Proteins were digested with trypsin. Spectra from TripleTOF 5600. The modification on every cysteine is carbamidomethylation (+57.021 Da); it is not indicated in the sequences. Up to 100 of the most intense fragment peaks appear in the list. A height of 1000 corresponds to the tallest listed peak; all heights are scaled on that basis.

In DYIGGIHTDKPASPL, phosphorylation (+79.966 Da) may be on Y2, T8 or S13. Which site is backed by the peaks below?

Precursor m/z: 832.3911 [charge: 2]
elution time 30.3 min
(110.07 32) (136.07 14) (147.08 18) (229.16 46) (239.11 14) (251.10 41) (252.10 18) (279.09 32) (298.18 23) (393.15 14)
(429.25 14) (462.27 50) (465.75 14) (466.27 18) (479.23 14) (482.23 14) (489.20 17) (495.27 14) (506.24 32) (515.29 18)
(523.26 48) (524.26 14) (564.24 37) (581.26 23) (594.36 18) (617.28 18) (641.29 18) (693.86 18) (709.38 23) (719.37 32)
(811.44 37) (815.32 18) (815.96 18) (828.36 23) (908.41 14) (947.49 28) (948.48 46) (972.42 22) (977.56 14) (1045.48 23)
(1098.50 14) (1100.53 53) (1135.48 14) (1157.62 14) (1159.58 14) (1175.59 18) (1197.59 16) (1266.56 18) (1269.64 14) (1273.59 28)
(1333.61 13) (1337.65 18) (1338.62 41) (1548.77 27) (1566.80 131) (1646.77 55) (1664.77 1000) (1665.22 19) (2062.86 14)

For y5 at 564.24, b9 at 972.42 and b10 at 1100.53, S13 gives a match and placement on T8 gives none. A modification at S13 accounts for y5 at 564.24, y9 at 1045.48 and b10 at 1100.53, whereas one at Y2 does not. The site is S13, that is, DYIGGIHTDKPAS(+79.97)PL.

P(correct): 99%
Peak annotations: [(1100.53, "b10"), (229.16, "y2"), (251.10, "a2"), (564.24, "y5"), (110.07, "immonium H"), (947.49, "y9-H3PO4"), (1548.77, "y14"), (1045.48, "y9"), (709.38, "y7-H3PO4"), (298.18, "y3-H3PO4"), (972.42, "b9"), (466.27, "y5-H3PO4"), (594.36, "y6-H3PO4"), (1337.65, "b13-H3PO4"), (1197.59, "b11"), (908.41, "y8")]